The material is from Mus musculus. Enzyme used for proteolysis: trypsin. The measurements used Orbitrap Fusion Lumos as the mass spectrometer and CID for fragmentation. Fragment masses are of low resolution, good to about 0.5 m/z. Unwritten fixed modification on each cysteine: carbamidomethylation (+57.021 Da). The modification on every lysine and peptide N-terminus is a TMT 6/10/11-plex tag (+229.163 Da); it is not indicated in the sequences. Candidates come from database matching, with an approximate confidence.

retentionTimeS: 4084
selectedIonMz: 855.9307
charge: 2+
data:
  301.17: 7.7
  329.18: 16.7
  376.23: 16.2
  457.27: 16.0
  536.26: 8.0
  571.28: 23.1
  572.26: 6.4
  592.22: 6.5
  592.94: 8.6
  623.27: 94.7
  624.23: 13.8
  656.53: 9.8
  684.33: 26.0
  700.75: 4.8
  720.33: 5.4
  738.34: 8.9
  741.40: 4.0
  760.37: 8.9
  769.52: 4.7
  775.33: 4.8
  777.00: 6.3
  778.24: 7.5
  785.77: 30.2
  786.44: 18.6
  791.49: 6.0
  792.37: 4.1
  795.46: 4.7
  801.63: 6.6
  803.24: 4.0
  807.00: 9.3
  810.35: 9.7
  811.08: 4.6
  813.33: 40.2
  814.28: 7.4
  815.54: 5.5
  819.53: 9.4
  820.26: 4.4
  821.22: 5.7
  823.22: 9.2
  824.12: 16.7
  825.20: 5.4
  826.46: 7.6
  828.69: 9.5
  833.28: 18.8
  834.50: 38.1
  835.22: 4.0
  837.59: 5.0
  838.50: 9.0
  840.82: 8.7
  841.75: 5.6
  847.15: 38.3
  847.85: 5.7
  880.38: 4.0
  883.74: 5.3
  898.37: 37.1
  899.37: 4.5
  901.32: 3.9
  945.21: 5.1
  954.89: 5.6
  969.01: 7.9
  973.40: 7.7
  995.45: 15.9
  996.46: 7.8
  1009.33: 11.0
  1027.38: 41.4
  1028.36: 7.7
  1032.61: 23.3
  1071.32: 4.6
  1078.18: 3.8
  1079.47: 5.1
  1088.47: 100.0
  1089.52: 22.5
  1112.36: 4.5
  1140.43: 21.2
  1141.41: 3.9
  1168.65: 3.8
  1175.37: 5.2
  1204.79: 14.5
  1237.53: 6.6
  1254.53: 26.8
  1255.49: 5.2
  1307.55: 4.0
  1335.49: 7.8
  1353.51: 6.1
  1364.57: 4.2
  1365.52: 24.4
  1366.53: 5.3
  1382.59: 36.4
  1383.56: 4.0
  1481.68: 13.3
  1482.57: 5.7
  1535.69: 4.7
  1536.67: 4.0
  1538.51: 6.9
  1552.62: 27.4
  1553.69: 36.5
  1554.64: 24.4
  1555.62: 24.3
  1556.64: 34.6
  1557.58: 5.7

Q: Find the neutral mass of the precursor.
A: Neutral mass: 1709.847 Da; formula: (m/z − 1.00728) × 2.

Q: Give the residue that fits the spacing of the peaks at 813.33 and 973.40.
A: The distance between the peaks is 160.07, which fits the residue mass of cysteine (C) with carbamidomethylation, 160.03.

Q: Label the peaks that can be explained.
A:
* 1088.47 = b_7
* 623.27 = y_3
* 1027.38 = y_6
* 813.33 = b_5
* 847.15 = precursor-H2O²⁺
* 898.37 = y_5
* 1382.59 = y_9
* 1254.53 = y_8
* 684.33 = b_4
* 1365.52 = y_9-NH3
* 571.28 = b_3
* 1089.52 = b_7 isotope
* 1140.43 = y_7
* 329.18 = b_1
* 376.23 = y_1
* 457.27 = b_2
* 624.23 = y_3 isotope
* 1009.33 = y_6-H2O
* 738.34 = y_4
* 536.26 = y_2
* 1335.49 = b_9
* 1028.36 = y_6 isotope
* 973.40 = b_6
* 301.17 = a_1
* 814.28 = b_5 isotope
* 1237.53 = y_8-NH3
* 572.26 = b_3 isotope
* 720.33 = y_4-H2O
* 1366.53 = y_9-NH3 isotope
* 1255.49 = y_8 isotope
* 1175.37 = b_8
* 795.46 = b_5-H2O
* 899.37 = y_5 isotope
* 1364.57 = y_9-H2O
* 1383.56 = y_9 isotope
* 1307.55 = a_9
* 880.38 = y_5-H2O
* 1141.41 = y_7 isotope

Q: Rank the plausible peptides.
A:
1. VQNIECDSCK, probability 99%